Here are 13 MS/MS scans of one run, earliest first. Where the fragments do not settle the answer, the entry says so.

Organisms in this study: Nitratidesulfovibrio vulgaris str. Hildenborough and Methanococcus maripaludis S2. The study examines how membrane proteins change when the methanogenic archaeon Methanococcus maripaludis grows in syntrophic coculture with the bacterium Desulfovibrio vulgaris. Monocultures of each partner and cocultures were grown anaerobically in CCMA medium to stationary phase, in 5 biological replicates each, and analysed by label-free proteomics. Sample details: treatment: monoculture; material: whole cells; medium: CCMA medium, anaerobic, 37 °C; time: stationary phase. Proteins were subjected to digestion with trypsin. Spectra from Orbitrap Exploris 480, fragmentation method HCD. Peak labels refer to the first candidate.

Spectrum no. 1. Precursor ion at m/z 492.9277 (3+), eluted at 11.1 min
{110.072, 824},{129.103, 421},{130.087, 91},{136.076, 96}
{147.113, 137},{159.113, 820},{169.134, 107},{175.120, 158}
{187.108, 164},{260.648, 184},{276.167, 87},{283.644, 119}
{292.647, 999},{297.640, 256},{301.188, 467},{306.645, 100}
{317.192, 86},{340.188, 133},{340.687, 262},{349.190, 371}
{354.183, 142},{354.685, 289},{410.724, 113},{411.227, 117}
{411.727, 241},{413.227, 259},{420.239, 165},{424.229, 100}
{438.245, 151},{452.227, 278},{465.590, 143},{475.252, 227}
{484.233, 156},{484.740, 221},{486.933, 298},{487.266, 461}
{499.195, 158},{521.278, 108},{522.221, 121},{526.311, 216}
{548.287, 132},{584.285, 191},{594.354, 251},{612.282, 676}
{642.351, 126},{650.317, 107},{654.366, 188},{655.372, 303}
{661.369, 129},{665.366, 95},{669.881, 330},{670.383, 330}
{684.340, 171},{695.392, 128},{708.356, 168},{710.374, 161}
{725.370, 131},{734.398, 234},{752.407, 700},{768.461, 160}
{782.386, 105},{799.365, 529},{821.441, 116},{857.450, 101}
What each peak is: {"147.113": "y1 +K", "301.188": "y3 +PG", "438.245": "y4 +H", "695.392": "y7 +TGV", "752.407": "y8 +G", "499.195": "b4", "612.282": "b5 +I", "306.645": "b5^2", "725.370": "b6 +L", "782.386": "b7 +G", "129.103": "y1-H2O", "130.087": "y1-NH3", "420.239": "y4-H2O", "260.648": "y5-NH3^2", "734.398": "y8-H2O", "548.287": "b5-CH4SO", "297.640": "b5-H2O^2", "661.369": "b6-CH4SO", "354.183": "b6-H2O^2", "187.108": "a2", "584.285": "a5", "110.072": "imm. H"}
Best match: AE[Methyl]HM[Oxidation]ILGTGVHPGK - 60%; or AE[Methyl]H[Oxidation]MILGTGVHPGK - 25%
Protein: Phosphoenolpyruvate synthase (ppsA, Q6LY97); Protein positions: 492-505; Neutral mass: 1475.761 Da

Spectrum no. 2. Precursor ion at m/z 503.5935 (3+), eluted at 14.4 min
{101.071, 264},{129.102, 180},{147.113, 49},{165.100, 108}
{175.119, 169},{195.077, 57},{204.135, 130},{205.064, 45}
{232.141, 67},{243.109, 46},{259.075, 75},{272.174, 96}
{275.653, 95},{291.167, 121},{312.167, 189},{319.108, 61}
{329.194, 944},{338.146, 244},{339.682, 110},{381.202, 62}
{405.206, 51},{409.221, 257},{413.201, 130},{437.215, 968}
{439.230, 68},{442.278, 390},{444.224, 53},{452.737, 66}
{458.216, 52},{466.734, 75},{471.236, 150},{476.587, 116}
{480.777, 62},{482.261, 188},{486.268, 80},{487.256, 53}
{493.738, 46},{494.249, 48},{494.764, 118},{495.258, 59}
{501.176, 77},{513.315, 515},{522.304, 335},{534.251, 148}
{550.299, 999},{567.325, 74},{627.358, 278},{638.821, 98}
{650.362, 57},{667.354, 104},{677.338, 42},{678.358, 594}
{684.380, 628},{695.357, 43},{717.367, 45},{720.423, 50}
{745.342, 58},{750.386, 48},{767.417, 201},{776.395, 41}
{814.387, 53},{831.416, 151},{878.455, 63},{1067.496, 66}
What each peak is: no assignments
Best match: unassigned
Neutral mass: 1507.759 Da

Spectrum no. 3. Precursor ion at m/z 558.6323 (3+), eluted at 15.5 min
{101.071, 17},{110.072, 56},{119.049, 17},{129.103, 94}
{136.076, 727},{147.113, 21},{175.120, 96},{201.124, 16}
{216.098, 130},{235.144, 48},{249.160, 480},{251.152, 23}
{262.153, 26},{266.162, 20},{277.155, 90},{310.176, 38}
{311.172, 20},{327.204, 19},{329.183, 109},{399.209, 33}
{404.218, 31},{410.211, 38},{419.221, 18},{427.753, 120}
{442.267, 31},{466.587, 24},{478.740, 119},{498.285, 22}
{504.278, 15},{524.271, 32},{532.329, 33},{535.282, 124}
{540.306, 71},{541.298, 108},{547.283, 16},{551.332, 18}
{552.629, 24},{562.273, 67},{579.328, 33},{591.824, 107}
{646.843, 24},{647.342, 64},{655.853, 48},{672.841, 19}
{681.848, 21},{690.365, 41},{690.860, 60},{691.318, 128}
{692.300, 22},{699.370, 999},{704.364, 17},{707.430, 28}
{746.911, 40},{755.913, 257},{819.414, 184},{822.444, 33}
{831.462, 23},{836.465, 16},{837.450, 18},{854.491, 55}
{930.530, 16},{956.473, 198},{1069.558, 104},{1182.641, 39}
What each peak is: {"175.120": "y1 +R", "262.153": "y2 +S", "399.209": "y3 +H", "562.273": "y4 +Y", "691.318": "y5 +E", "819.414": "y6 +K", "410.211": "y6^2", "956.473": "y7 +H", "478.740": "y7^2", "1069.558": "y8 +L", "535.282": "y8^2", "1182.641": "y9 +I", "591.824": "y9^2", "655.853": "y10^2 +Q", "699.370": "y11^2 +S", "755.913": "y12^2 +L", "504.278": "y12^3", "277.155": "b2 +YL", "646.843": "y10-H2O^2", "647.342": "y10-NH3^2", "690.365": "y11-H2O^2", "690.860": "y11-NH3^2", "746.911": "y12-H2O^2", "249.160": "a2", "552.629": "prec-H2O^3", "837.450": "prec^2", "201.124": "int(LS)", "216.098": "int(SQ)", "251.152": "int(LH)", "266.162": "int(HK)", "311.172": "int(LSQ-H2O)", "329.183": "int(LSQ)", "442.267": "int(LSQI)", "101.071": "imm. Q", "110.072": "imm. H", "136.076": "imm. Y"}
Best match: YLSQILHKEYHSR - 50%; or YLSQLLHKEYHSR - 50%
Neutral mass: 1672.875 Da

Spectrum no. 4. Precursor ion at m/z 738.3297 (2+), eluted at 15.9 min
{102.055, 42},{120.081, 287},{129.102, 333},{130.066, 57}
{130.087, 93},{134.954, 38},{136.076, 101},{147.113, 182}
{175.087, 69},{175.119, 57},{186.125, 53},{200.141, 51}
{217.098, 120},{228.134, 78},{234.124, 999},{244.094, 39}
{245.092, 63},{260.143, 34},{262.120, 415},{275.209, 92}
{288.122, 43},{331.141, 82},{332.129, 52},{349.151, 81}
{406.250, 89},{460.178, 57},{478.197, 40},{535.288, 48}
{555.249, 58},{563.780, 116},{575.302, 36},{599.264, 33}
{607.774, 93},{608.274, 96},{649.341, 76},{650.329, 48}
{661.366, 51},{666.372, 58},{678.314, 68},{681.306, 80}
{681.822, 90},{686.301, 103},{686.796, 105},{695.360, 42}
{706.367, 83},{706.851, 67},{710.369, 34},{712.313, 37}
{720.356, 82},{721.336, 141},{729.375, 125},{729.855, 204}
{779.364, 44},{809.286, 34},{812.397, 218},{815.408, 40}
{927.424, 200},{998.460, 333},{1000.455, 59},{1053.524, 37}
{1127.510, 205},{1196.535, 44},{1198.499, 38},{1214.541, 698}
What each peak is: {"147.113": "y1 +K", "275.209": "y2 +K", "406.250": "y3 +M", "535.288": "y4 +E", "649.341": "y5 +N", "812.397": "y6 +Y", "927.424": "y7 +D", "998.460": "y8 +A", "1127.510": "y9 +E", "1214.541": "y10 +S", "607.774": "y10^2", "681.306": "y11^2 +F", "262.120": "b2 +NF", "349.151": "b3 +S", "478.197": "b4 +E", "129.102": "y1-H2O", "130.087": "y1-NH3", "555.249": "y9-H2O^2", "1196.535": "y10-H2O", "599.264": "y10-NH3^2", "245.092": "b2-NH3", "331.141": "b3-H2O", "332.129": "b3-NH3", "460.178": "b4-H2O", "234.124": "a2", "244.094": "int(NE)", "260.143": "int(MK)", "288.122": "int(SEA)", "102.055": "imm. E", "120.081": "imm. F", "136.076": "imm. Y", "608.274": "y10^2 iso1"}
Best match: NFSEADYNEMKK - 99%
Molecular formula: C63H94N16O23S; Protein: Elongation factor 1-alpha (tuf, Q6LXI1); Protein positions: 155-166; Neutral mass: 1474.645 Da

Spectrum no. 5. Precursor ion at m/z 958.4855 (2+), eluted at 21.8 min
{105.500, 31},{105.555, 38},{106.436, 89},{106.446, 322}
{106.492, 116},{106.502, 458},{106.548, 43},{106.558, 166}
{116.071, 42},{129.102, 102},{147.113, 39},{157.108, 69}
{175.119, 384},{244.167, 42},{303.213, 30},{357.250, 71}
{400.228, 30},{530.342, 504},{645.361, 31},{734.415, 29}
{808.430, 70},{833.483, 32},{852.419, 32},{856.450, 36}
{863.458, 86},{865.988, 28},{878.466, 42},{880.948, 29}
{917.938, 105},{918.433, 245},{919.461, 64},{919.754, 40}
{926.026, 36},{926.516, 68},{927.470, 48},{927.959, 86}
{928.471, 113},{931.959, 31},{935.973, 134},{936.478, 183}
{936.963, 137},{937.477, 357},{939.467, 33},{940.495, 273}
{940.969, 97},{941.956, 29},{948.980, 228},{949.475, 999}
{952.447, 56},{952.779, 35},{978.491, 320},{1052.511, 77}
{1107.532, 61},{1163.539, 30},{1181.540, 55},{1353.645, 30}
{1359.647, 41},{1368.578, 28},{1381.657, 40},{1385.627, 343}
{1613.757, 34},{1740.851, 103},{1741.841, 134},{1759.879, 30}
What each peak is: {"175.119": "y1 +R", "303.213": "y2 +K", "530.342": "y4 +LN", "645.361": "y5 +D", "808.430": "y6 +Y", "937.477": "y7 +E", "1052.511": "y8 +D", "1181.540": "y9 +E", "1381.657": "y11 +TV", "734.415": "b6", "863.458": "b7 +E", "978.491": "b8 +D", "1107.532": "b9 +E", "1385.627": "b11 +YD", "1740.851": "b14 +LNK", "157.108": "y1-H2O", "400.228": "y3-NH3", "919.461": "y7-H2O", "1163.539": "y9-H2O", "1741.841": "y14-NH3", "1368.578": "b11-NH3", "948.980": "prec-H2O^2", "949.475": "prec-NH3^2"}
Best match: RYTLTVEDEYDLNKR selected as M+1 - 99%
Molecular formula: C83H131N23O29; Protein: Zn-finger, ZPR1 type:Zn-finger, ZPR1-related type (MMP1446, Q6LXA6); Protein positions: 61-75; Neutral mass: 1914.956 Da (M+1 peak)

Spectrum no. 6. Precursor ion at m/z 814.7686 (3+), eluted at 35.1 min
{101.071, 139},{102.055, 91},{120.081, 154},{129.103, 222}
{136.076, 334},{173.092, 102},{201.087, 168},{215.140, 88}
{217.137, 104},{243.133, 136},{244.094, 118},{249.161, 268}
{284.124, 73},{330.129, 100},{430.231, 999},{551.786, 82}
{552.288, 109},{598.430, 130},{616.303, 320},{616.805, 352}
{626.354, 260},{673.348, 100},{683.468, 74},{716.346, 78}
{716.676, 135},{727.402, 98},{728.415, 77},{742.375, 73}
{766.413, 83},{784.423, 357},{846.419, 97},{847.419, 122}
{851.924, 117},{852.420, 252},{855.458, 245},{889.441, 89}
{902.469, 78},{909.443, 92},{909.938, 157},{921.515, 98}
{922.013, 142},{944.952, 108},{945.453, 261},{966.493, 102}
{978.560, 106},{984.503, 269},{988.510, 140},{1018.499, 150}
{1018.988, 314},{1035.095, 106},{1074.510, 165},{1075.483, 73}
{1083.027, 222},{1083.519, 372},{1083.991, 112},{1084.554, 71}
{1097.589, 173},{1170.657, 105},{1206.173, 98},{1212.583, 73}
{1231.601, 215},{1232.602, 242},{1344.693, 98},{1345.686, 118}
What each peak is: {"430.231": "y4", "626.354": "y6 +PV", "727.402": "y7 +T", "784.423": "y8 +G", "855.458": "y9 +A", "984.503": "y10 +E", "1097.589": "y11 +I", "201.087": "b2 +AE", "330.129": "b3 +E", "742.375": "b7", "889.441": "b8 +F", "988.510": "b9 +V", "551.786": "b10^2 +N", "1231.601": "b11 +E", "616.303": "b11^2", "1344.693": "b12 +I", "129.103": "y1-H2O", "766.413": "y8-H2O", "966.493": "y10-H2O", "1084.554": "b10-H2O", "173.092": "a2", "284.124": "int(PGE)", "102.055": "imm. E", "120.081": "imm. F", "552.288": "b10^2 iso1", "616.805": "b11^2 iso1", "1232.602": "b11 iso1", "1345.686": "b12 iso1"}
Best match: AEELNKGFVNEIIEAGTPVPGEK selected as M+1 - 90%
Molecular formula: C108H173N27O37; Protein: H(2)/formate:CoB-CoM heterodisulfide,ferredoxin reductase subunit C2 (hdrC2, Q6LYD7); Protein positions: 4-26; Neutral mass: 2441.284 Da (M+1 peak)

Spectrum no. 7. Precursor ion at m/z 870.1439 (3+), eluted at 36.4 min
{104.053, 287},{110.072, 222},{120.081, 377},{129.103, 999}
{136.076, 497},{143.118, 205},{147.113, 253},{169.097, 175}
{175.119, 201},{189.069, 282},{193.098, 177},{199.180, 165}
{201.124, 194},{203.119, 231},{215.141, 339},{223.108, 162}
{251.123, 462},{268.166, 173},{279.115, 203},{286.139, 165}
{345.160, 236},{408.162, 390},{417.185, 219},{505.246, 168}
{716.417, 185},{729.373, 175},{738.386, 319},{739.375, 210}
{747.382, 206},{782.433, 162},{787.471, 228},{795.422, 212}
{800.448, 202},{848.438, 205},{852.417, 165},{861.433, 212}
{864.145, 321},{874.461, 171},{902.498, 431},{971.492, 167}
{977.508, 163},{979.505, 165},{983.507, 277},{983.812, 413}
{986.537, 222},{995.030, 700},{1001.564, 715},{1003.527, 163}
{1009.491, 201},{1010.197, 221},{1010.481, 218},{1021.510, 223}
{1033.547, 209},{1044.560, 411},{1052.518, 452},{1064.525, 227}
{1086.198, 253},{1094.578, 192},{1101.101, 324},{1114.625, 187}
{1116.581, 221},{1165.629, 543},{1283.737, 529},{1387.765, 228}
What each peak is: {"147.113": "y1 +K", "716.417": "y6", "787.471": "y7 +A", "902.498": "y8 +D", "1001.564": "y9 +V", "1114.625": "y10 +I", "1009.491": "b9", "505.246": "b9^2", "747.382": "b14^2", "129.103": "y1-H2O", "738.386": "b14-H2O^2", "795.422": "b15-NH3^2", "1044.560": "b20-H2O^2", "864.145": "prec-NH3^3", "286.139": "int(VDA)", "110.072": "imm. H"}
Best match: EGISDEKIHIVGNTIVDATIQNLK selected as M+1 - 75%
Neutral mass: 2607.410 Da (M+1 peak)

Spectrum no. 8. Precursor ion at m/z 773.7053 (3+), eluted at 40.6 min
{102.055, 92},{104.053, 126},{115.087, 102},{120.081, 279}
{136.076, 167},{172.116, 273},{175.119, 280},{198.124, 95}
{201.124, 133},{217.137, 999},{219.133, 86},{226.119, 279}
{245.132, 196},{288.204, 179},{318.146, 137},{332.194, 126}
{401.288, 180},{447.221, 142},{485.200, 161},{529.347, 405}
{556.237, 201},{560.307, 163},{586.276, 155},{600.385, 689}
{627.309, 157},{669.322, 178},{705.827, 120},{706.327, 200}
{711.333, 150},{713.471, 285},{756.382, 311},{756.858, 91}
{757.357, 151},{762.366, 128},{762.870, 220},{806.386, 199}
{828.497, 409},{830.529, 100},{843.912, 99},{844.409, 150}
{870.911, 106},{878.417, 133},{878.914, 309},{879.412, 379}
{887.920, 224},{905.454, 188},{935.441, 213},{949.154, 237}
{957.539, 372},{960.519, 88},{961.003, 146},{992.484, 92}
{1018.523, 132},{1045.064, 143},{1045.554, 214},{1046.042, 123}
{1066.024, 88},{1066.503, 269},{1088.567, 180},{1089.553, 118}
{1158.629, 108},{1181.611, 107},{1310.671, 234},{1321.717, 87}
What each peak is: {"175.119": "y1 +R", "905.454": "y7", "1018.523": "y8 +I", "1181.611": "y9 +Y", "756.858": "y12^2 +SDE", "870.911": "y14^2 +EV", "935.441": "y15^2 +E", "806.386": "b7", "318.146": "b3-H2O", "102.055": "imm. E", "104.053": "imm. M", "120.081": "imm. F", "136.076": "imm. Y", "757.357": "y12^2 iso1"}
Best match: TSFLEEVSDEYIVENEKMR selected as M+1 - 90%
Molecular formula: C100H156N24O37S; Protein: Uncharacterized iron-sulfur protein MMP1067 (MMP1067, Q6LYC4); Protein positions: 246-264; Neutral mass: 2318.094 Da (M+1 peak)

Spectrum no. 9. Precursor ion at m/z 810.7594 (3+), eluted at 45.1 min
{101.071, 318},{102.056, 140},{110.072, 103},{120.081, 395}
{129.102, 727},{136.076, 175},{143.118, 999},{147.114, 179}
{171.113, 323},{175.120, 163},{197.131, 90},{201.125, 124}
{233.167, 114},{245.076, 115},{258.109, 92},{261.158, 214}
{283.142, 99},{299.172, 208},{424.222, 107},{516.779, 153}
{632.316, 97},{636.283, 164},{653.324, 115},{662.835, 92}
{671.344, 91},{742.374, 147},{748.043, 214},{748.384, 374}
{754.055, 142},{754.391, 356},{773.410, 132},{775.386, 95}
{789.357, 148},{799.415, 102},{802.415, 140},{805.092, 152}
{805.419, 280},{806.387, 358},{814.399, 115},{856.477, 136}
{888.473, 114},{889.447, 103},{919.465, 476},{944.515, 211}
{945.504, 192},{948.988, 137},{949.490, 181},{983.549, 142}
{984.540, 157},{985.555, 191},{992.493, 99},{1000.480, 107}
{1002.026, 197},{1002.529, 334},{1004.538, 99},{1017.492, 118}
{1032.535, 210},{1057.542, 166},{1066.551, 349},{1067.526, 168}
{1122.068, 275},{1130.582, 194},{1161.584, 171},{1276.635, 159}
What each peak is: {"147.114": "y1 +K", "261.158": "y2 +N", "424.222": "y3 +Y", "653.324": "y5 +TQ", "806.387": "y6 +H[Oxidation]", "919.465": "y7 +L", "1032.535": "y8 +L", "516.779": "y8^2", "1161.584": "y9 +E", "1276.635": "y10 +D", "944.515": "y15^2", "1002.026": "y16^2 +D", "1066.551": "y17^2 +E", "1130.582": "y18^2 +Q", "754.055": "y18^3", "171.113": "b2 +GI", "299.172": "b3 +Q", "129.102": "y1-H2O", "789.357": "y6-NH3", "1057.542": "y17-H2O^2", "1122.068": "y18-NH3^2", "143.118": "a2", "805.092": "prec-NH3^3", "245.076": "int(ED)", "258.109": "int(QE)", "101.071": "imm. Q", "102.056": "imm. E", "110.072": "imm. H", "136.076": "imm. Y", "754.391": "y18^3 iso1", "805.419": "prec-NH3^3 iso1", "1002.529": "y16^2 iso1"}
Best match: GIQEDIKKLEDELLH[Oxidation]TQYNK - 90%
Molecular formula: C106H172N28O37; Protein: GTP1/OBG family:ATP/GTP-binding site motif A (P-loop):TGS domain:Small GTP-binding protein domain (MMP1443, Q6LXA9); Protein positions: 7-26; Neutral mass: 2429.256 Da

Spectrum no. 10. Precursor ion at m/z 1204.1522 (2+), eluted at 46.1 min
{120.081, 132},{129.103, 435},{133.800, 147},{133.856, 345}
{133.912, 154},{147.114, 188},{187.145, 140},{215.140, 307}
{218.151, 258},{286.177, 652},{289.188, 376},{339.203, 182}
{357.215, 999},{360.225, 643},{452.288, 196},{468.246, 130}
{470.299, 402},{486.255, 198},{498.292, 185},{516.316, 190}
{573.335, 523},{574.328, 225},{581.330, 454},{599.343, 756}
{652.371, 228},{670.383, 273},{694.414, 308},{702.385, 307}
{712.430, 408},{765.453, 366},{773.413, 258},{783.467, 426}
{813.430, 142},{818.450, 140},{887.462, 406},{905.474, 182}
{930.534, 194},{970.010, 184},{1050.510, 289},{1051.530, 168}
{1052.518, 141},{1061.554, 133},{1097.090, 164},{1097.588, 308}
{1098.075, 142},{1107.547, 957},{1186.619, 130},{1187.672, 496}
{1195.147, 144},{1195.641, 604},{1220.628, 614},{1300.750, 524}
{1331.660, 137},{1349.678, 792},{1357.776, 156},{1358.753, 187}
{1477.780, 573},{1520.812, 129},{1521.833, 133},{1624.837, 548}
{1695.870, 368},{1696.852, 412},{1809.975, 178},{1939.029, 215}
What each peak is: {"147.114": "y1 +K", "218.151": "y2 +A", "289.188": "y3 +A", "360.225": "y4 +A", "516.316": "y6 +GV", "573.335": "y7 +G", "702.385": "y8 +E", "773.413": "y9 +A", "887.462": "y10 +N", "1107.547": "y12 +GY", "1220.628": "y13 +L", "1349.678": "y14 +E", "1477.780": "y15 +K", "1624.837": "y16 +F", "1695.870": "y17 +A", "1061.554": "y21^2", "1097.090": "y22^2 +A", "215.140": "b2 +TL", "286.177": "b3 +A", "357.215": "b4 +A", "470.299": "b5 +I", "599.343": "b6 +E", "712.430": "b7 +L", "783.467": "b8 +A", "930.534": "b9 +F", "1187.672": "b11 +KE", "1300.750": "b12 +L", "1357.776": "b13 +G", "129.103": "y1-H2O", "1331.660": "y14-H2O", "339.203": "b4-H2O", "452.288": "b5-H2O", "581.330": "b6-H2O", "694.414": "b7-H2O", "765.453": "b8-H2O", "670.383": "b13-H2O^2", "187.145": "a2", "1195.147": "prec-H2O^2", "1195.641": "prec-NH3^2", "120.081": "imm. F", "1097.588": "y22^2 iso1"}
Best match: TLAAIELAFKELGYNAEGGVAAAK - 99%
Molecular formula: C109H175N27O34; Protein: Aspartate aminotransferase (aspC, Q6M080); Protein positions: 354-377; Neutral mass: 2406.290 Da

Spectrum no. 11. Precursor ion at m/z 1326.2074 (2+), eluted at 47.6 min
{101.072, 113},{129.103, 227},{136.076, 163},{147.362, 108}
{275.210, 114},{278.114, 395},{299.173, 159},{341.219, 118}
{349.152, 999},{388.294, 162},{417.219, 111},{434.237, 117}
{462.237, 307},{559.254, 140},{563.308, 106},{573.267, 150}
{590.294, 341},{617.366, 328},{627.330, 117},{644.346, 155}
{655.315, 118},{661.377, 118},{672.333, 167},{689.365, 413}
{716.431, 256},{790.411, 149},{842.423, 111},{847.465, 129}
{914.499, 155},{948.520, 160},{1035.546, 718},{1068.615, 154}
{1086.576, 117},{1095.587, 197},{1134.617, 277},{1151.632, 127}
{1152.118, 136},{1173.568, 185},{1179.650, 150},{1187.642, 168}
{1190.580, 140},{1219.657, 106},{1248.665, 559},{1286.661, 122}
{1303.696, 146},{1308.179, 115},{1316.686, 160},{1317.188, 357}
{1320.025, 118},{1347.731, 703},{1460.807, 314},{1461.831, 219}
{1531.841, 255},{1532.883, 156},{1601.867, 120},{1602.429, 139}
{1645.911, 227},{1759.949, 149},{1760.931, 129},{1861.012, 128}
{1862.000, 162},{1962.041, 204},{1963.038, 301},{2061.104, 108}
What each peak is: {"275.210": "y2 +KK", "388.294": "y3 +L", "617.366": "y5 +ND", "716.431": "y6 +V", "847.465": "y7 +M", "948.520": "y8 +T", "1035.546": "y9 +S", "1134.617": "y10 +V", "1248.665": "y11 +N", "1347.731": "y12 +V", "1460.807": "y13 +I", "1531.841": "y14 +A", "1645.911": "y15 +N", "1759.949": "y16 +N", "1861.012": "y17 +T", "1962.041": "y18 +T", "2061.104": "y19 +V", "1151.632": "y21^2 +LQ", "278.114": "b2 +YN", "349.152": "b3 +A", "462.237": "b4 +L", "590.294": "b5 +Q", "689.365": "b6 +V", "790.411": "b7 +T", "1190.580": "b11", "129.103": "y1-H2O", "1086.576": "y20-NH3^2", "573.267": "b5-NH3", "672.333": "b6-NH3", "1173.568": "b11-NH3", "1286.661": "b12-NH3", "1316.686": "prec-H2O^2", "1317.188": "prec-NH3^2", "299.173": "int(NAL)", "341.219": "int(LQV)", "101.072": "imm. Q", "136.076": "imm. Y", "1862.000": "y17 iso1", "1963.038": "y18 iso1"}
Best match: YNALQVTTNNAIVNVSTMVNDLKK selected as M+1 - 99%
Molecular formula: C114H192N32O38S; Protein: Methyl-accepting chemotaxis protein (MCP) (MMP0929, Q6LYQ9); Protein positions: 154-177; Neutral mass: 2650.400 Da (M+1 peak)

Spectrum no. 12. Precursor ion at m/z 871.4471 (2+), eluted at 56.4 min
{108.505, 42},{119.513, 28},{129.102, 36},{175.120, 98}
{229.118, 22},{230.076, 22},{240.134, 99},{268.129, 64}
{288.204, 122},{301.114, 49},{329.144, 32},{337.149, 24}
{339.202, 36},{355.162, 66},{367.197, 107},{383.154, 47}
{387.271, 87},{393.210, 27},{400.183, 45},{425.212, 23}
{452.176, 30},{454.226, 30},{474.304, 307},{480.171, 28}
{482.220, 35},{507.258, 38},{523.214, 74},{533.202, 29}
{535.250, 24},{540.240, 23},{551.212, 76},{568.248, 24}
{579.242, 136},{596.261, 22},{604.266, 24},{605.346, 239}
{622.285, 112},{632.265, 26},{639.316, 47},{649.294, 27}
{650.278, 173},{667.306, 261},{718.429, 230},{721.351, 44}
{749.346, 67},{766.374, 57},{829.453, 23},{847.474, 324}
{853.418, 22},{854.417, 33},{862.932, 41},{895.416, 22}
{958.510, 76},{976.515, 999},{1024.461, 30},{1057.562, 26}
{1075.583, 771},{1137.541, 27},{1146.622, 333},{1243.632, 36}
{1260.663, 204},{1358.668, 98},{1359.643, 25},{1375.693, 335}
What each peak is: {"175.120": "y1 +R", "288.204": "y2 +L", "387.271": "y3 +V", "474.304": "y4 +S", "605.346": "y5 +M", "718.429": "y6 +L", "847.474": "y7 +E", "976.515": "y8 +E", "1075.583": "y9 +V", "1146.622": "y10 +A", "1260.663": "y11 +N", "1375.693": "y12 +D", "268.129": "b3 +N[Ammonia-loss]GL", "367.197": "b4 +V", "482.220": "b5 +D", "667.306": "b7 +NA", "766.374": "b8 +V", "895.416": "b9 +E", "1024.461": "b10 +E", "1137.541": "b11 +L", "829.453": "y7-H2O", "958.510": "y8-H2O", "1057.562": "y9-H2O", "1243.632": "y11-NH3", "1358.668": "y12-NH3", "579.242": "b6-NH3", "649.294": "b7-H2O", "650.278": "b7-NH3", "749.346": "b8-NH3", "240.134": "a3", "339.202": "a4", "862.932": "prec-NH3^2", "229.118": "int(VE)", "230.076": "int(DN)", "301.114": "int(DNA)", "329.144": "int(VDN)", "400.183": "int(VDNA)"}
Best match: N[Ammonia-loss]GLVDNAVEELMSVLR - 70%
Neutral mass: 1740.880 Da

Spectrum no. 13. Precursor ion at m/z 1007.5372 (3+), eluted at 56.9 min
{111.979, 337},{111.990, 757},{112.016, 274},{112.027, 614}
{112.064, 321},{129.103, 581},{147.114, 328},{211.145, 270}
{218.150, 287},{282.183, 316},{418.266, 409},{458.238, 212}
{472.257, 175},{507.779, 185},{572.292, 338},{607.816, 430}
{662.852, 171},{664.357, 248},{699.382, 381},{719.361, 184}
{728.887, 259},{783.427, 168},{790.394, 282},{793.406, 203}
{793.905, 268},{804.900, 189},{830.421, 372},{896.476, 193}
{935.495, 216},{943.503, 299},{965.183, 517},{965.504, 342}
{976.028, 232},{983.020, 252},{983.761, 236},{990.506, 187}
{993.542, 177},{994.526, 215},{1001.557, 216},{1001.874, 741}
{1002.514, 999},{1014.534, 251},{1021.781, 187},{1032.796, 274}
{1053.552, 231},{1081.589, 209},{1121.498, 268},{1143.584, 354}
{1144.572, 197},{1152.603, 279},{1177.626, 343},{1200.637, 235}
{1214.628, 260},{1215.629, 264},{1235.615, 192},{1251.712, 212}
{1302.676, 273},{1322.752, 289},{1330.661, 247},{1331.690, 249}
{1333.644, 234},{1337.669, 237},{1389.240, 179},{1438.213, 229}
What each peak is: {"147.114": "y1 +K", "218.150": "y2 +A", "418.266": "y4 +SL", "1152.603": "y11", "1251.712": "y12 +V", "1322.752": "y13 +A", "458.238": "b4", "699.382": "b7 +AAV", "830.421": "b8 +M", "943.503": "b9 +L", "472.257": "b9^2", "1014.534": "b10 +A", "507.779": "b10^2", "1143.584": "b11 +E", "572.292": "b11^2", "1214.628": "b12 +A", "607.816": "b12^2", "664.357": "b13^2 +L", "728.887": "b14^2 +E", "793.406": "b15^2 +E", "129.103": "y1-H2O", "1001.874": "prec-NH3^3", "793.905": "b15^2 iso1", "1215.629": "b12 iso1"}
Best match: VSRDAAVMLAEALEEIAVDVAKEAVSLAK + a sodium ion in place of a proton (+21.982 Da) (site open) - 90%
Protein: Archaeal histone B (HMmB, Q6LXK3); Protein positions: 21-49; Neutral mass: 3019.590 Da